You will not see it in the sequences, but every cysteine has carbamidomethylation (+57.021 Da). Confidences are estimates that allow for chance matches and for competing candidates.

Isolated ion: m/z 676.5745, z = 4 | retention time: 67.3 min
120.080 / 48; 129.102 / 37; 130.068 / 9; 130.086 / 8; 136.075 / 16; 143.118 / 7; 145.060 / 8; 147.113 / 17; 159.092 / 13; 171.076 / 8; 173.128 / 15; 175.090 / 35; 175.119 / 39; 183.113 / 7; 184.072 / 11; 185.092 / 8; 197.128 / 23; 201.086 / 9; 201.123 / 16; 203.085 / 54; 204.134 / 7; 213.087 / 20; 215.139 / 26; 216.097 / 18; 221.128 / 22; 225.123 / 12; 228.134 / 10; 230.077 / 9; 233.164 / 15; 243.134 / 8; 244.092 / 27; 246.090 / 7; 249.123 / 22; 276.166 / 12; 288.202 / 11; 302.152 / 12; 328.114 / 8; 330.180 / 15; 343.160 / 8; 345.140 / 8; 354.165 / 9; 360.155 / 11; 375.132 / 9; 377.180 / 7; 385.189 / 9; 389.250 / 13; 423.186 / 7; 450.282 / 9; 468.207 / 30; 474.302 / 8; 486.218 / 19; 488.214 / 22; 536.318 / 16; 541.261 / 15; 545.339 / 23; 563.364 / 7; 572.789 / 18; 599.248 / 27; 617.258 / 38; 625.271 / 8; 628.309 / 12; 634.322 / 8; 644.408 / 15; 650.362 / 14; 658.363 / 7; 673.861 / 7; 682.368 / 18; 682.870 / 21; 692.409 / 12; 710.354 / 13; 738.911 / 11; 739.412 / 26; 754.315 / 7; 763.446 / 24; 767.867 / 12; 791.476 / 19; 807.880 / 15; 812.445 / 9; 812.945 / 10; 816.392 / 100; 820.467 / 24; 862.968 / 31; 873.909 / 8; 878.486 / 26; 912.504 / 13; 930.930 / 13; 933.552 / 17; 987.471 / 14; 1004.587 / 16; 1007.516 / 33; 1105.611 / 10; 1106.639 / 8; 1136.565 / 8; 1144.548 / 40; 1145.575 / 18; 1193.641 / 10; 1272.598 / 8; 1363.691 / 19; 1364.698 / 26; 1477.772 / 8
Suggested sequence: EIENMILNDPDFQHEDLNFLTR
Probability: 0.99
PTMs: none
Molecular formula: C118H179N31O40S
Calculated mass: 2702.2646 Da
Cleavages seen: 17 of 21
Observed mass: 2702.269 Da
Order not shown by the fragments: E1-I2, E3-N4, F12-Q13, E15-D16
What each peak is: 175.119 is y1; 276.166 is y2; 389.250 is y3; 536.318 is y4; 650.362 is y5; 763.446 is y6; 1007.516 is y8; 572.789 is y9^2+; 710.354 is y11^2+; 767.867 is y12^2+; 816.392 is y13^2+; 873.909 is y14^2+; 930.930 is y15^2+; 987.471 is y16^2+; 243.134 is b2; 486.218 is b4; 617.258 is b5; 628.309 is y10-NH3^2+; 807.880 is y13-NH3^2+; 225.123 is b2-H2O; 354.165 is b3-H2O; 468.207 is b4-H2O; 599.248 is b5-H2O; 215.139 is a2; 328.114 is int(DPD); 343.160 is int(LND); 360.155 is int(PDF); 375.132 is int(ENM); 488.214 is int(IENM); 625.271 is int(PDFQH); 754.315 is int(PDFQHE); 120.080 is immonium F

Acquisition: The material is from Homo sapiens. Sample details: clinical group: histologically normal; time: fetal; material: liver; extract: basic reversed-phase peptide fractionation; method: basic reversed-phase fractionation, LTQ Orbitrap Elite; fraction: 15. Protein cleavage by trypsin. Fragmented by HCD.